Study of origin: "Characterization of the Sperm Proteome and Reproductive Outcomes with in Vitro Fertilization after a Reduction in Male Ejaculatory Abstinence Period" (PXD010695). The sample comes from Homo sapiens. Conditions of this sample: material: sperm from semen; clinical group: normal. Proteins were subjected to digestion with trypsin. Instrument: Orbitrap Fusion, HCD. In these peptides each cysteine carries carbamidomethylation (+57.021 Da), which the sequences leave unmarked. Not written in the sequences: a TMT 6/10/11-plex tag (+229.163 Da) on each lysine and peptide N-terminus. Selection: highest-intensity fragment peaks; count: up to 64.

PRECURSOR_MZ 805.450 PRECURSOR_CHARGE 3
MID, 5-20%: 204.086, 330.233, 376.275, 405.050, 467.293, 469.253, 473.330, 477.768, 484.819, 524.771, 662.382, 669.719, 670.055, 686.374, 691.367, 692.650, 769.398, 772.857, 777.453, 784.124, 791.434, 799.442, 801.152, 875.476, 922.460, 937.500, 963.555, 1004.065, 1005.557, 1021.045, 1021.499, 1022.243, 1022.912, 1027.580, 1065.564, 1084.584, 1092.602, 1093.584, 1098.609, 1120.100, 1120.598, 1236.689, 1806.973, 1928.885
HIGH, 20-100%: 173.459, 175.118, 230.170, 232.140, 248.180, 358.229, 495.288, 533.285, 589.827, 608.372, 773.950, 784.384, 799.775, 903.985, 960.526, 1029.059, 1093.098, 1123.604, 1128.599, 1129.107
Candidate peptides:
- QHLGGSQQLLNYKQEGR: 99%
Modifications: only the fixed ones | Elemental formula: C99[13C]8H174N30[15N]2O31 | Calculated mass: 2413.3232 Da | Intensity explained: 44% | Cleavages seen: 12 of 16 | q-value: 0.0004 | Protein's organism: Homo sapiens | Precursor neutral mass: 2413.328 Da
Peak labels:
mz,ion
230.170,tag ion
903.985,y14^2
533.285,b8^2
1029.059,y16^2
799.775,p-NH3^3
358.229,b1
960.526,y15^2
495.288,b2
1123.604,y7
175.118,y1
232.140,y2
608.372,b3
589.827,b9^2
799.442,p-H2O^3
1236.689,y8
330.233,a1
1806.973,y14
524.771,b8-NH3^2
937.500,b7
686.374,y16^3
1027.580,b14^2
469.253,b7^2
467.293,a2
791.434,b6-H2O
963.555,b13^2
1065.564,b8
875.476,y13^2